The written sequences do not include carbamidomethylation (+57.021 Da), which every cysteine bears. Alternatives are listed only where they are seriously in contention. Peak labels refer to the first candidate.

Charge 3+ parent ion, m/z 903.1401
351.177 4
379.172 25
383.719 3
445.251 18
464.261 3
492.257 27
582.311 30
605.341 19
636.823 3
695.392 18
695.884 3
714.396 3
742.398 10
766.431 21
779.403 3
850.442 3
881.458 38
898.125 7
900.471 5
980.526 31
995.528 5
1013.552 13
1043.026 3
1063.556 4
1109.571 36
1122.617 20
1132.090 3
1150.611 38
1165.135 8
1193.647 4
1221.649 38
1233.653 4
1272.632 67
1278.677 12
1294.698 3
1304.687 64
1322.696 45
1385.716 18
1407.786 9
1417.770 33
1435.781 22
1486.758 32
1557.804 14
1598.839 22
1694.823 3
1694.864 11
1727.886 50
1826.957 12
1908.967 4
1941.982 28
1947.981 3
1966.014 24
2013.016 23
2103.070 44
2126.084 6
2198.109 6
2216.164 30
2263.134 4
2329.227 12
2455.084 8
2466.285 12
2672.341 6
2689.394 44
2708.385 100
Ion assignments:
445.25  y5
582.31  y6 +H
695.39  y7 +L
766.43  y8 +A
383.72  y8++
881.46  y9 +D
980.53  y10 +V
1109.57  y11 +E
1272.63  y12 +Y
636.82  y12++
1385.72  y13 +I
1486.76  y14 +T
1557.80  y15 +A
779.40  y15++
1694.86  y16 +H
1966.01  y19 +GTL
2103.07  y20 +H
2216.16  y21 +L
2329.23  y22 +L
2466.29  y23 +H
1233.65  y23++
379.17  b3 +(ac)-AQH
492.26  b4 +L
605.34  b5 +L
742.40  b6 +H
900.47  b8 +GT
1013.55  b9 +L
1150.61  b10 +H
1221.65  b11 +A
1322.70  b12 +T
1435.78  b13 +I
1598.84  b14 +Y
1727.89  b15 +E
1826.96  b16 +V
1941.98  b17 +D
2013.02  b18 +A
2126.08  b19 +L
1063.56  b19++
1132.09  b20++ +H
1043.03  y20-H2O++
1304.69  b12-H2O
1417.77  b13-H2O
351.18  a3
464.26  a4
1122.62  a10
1193.65  a11
1294.70  a12
1407.79  a13
Match: (ac)-AQHLLHGTLHATIYEVDALHGGGVR
Estimated confidence: high, 99%
PTMs: acetylation on the N-terminus
Chemical formula: C120H187N37O35
Monoisotopic mass: 2706.3990 Da
Explained intensity: 82%
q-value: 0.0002
Stretches of unproven order: A1-Q2, G7-T8, G21-R25

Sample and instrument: The sample was sourced from Arabidopsis thaliana. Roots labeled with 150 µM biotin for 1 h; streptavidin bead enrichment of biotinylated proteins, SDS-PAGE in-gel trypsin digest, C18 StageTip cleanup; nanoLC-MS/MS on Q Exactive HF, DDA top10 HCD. Recorded for this sample: strain: Col-0; material: root; treatment: biotin 150 µM, 1 h; extract: streptavidin pull-down of biotinylated proteins. The proteins had been digested by trypsin. What were the spectra measured on? Q Exactive HF. Note that fragments of known charge are reported as if singly charged.